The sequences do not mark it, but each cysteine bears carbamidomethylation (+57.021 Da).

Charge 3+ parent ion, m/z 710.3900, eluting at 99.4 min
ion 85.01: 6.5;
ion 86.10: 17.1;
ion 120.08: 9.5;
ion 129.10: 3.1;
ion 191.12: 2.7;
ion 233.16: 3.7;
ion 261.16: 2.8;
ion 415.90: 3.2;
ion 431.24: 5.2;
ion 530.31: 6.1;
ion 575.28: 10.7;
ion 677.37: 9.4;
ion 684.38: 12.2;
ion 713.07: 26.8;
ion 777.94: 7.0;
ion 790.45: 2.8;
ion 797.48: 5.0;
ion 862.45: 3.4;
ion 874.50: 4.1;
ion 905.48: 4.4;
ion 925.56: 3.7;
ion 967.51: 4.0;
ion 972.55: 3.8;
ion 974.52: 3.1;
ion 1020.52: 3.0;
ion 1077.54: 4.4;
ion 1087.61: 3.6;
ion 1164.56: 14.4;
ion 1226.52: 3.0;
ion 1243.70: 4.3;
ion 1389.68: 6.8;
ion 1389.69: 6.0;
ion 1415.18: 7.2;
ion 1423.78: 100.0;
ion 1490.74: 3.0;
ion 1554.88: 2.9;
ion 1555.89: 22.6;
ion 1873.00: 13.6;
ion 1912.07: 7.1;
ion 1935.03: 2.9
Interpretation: AFGDALPLTGVILTKVDGDAR (uncertain, 60%) / other (uncertain, 40%)
Measured neutral mass: 2128.148 Da
Fragment matches:
| m/z | ion |
|---|---|
| 86.10 | immonium L/I |
| 120.08 | immonium F |
| 191.12 | a(2) |
| 575.28 | b(6) |
| 777.94 | y(15)(2+) |
| 790.45 | b(16)-17(2+) |
| 974.52 | y(9) |
| 1087.61 | y(10) |
| 1243.70 | y(12) |
| 1554.88 | y(15) |

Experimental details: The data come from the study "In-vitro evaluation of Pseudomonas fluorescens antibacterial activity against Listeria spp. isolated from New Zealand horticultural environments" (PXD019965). Organism(s): Pseudomonas fluorescens. Sample conditions: material: cells; medium: BHI broth; time: 24 h growth; extract: whole-cell lysate, tryptic digest. Enzyme: trypsin. MS used: TripleTOF 6600.